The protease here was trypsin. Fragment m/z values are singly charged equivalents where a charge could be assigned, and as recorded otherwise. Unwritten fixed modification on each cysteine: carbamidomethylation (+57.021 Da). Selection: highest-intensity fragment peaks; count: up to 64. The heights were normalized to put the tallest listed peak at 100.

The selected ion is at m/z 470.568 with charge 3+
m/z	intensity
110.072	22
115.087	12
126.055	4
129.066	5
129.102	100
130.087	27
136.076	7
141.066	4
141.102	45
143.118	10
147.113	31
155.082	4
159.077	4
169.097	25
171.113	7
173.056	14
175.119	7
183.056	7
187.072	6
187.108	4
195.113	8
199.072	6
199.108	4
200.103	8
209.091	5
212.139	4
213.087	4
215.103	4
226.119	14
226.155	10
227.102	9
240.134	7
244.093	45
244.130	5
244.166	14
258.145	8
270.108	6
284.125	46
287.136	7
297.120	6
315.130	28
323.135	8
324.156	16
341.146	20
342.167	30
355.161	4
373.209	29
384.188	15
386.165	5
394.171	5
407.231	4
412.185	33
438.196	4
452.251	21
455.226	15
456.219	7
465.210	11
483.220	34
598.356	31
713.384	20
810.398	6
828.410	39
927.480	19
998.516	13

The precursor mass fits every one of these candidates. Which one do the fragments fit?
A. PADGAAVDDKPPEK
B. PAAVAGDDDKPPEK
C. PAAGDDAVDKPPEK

The answer is PADGAAVDDKPPEK, option A.

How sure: 0.99
Identified fragments:
129.066 → int GA
129.102 → y1-H2O
130.087 → y1-NH3
141.102 → a2
143.118 → int AV-CO
147.113 → y1
159.077 → int AD-CO
169.097 → b2
171.113 → int AV
173.056 → int DG
187.072 → int AD
187.108 → y3^2
195.113 → int PP
199.108 → int PE-CO
200.103 → int GAA
209.091 → int PE-H2O
215.103 → int VD
226.155 → int KP
227.102 → int PE
244.093 → int ADG
244.130 → int DK
258.145 → y2-H2O
284.125 → b3
315.130 → int ADGA
323.135 → b4-H2O
324.156 → int PPE
341.146 → b4
373.209 → y3
384.188 → a5
394.171 → b5-H2O
412.185 → b5
452.251 → y4-H2O
455.226 → a6
465.210 → b6-H2O
483.220 → b6
598.356 → y5
713.384 → y6
810.398 → y7-H2O
828.410 → y7
927.480 → y8
998.516 → y9